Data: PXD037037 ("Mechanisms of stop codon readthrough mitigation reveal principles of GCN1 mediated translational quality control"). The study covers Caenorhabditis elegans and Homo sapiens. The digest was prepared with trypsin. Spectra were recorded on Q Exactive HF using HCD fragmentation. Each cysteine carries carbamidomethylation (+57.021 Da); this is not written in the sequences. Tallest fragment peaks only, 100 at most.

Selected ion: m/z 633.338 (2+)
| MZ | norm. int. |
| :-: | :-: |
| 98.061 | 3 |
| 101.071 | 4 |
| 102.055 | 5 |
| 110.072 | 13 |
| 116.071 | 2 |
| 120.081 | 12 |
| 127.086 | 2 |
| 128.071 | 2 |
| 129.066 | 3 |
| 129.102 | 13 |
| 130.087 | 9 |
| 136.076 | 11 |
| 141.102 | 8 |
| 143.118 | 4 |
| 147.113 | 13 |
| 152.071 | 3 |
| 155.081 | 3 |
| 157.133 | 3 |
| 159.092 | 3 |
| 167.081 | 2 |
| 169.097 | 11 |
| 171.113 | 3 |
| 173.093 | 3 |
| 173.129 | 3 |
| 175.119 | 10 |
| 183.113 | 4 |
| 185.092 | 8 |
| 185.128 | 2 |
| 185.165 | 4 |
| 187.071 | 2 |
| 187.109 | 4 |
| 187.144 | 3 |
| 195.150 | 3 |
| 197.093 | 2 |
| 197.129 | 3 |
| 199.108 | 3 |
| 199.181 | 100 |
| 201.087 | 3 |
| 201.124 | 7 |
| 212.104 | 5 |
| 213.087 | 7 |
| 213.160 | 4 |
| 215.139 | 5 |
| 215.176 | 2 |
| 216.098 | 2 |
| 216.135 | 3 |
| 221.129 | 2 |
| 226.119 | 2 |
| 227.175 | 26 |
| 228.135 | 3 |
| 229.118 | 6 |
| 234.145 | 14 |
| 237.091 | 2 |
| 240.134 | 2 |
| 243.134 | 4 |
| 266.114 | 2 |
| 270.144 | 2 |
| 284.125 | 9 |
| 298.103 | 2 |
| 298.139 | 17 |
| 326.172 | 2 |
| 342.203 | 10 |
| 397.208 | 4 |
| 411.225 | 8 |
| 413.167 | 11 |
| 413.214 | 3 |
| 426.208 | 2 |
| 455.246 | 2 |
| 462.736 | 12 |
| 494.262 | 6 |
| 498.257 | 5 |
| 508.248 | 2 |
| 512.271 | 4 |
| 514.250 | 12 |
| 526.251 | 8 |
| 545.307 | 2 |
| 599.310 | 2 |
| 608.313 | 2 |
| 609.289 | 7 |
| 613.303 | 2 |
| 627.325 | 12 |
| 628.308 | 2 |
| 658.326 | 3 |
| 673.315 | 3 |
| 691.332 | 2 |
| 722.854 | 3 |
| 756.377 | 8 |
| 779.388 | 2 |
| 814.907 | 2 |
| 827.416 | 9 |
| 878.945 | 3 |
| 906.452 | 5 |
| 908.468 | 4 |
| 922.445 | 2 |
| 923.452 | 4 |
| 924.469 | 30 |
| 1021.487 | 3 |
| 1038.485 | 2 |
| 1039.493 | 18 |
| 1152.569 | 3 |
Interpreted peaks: -
Possible sequences: no confident match
Neutral mass: 1264.661 Da